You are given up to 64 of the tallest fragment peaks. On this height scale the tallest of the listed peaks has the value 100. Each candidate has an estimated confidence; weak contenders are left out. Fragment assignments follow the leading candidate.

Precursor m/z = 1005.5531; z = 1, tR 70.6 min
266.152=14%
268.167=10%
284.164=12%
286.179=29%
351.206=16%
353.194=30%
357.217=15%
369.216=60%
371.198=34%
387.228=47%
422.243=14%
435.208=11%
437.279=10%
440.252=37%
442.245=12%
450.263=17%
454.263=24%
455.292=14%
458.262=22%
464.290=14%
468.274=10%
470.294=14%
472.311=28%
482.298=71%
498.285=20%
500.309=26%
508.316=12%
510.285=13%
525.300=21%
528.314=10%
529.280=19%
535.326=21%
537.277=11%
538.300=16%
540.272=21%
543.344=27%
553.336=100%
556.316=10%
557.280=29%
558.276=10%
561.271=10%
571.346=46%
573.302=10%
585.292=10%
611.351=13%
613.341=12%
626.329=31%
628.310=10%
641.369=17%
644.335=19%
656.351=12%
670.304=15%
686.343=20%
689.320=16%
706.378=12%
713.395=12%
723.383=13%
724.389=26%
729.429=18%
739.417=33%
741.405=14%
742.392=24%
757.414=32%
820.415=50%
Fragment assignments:
b6-H2O 553.336
b5-H2O 482.298
b4-H2O 369.216
b4 387.228
b6 571.346
b7-H2O 739.417
b7 757.414
b3 286.179
a5 472.311
a6 543.344
b5 500.309
a7 729.429
internal-ATIA 357.217
y3 435.208
Putative peptide: TLATIAWMV
Reliability: firm
Modifications: none | Intensity explained: 39% | Backbone bonds with an ion: 5 of 8 | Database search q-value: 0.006 | From protein: Glioma pathogenesis-related protein 1 (GLIPR1, P48060) | Measured neutral mass: 1004.546 Da | Order not fixed by the main ion series: T1-A3, M8-V9

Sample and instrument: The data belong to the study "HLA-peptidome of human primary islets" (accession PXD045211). The sample comes from Homo sapiens. The sample: material: pancreatic islets; clinical group: non-diabetic donor; treatment: none (untreated); extract: HLA class I-bound peptides (W6/32 immunoprecipitation). The peptides were not produced by a protease digestion step. Instrument: timsTOF SCP.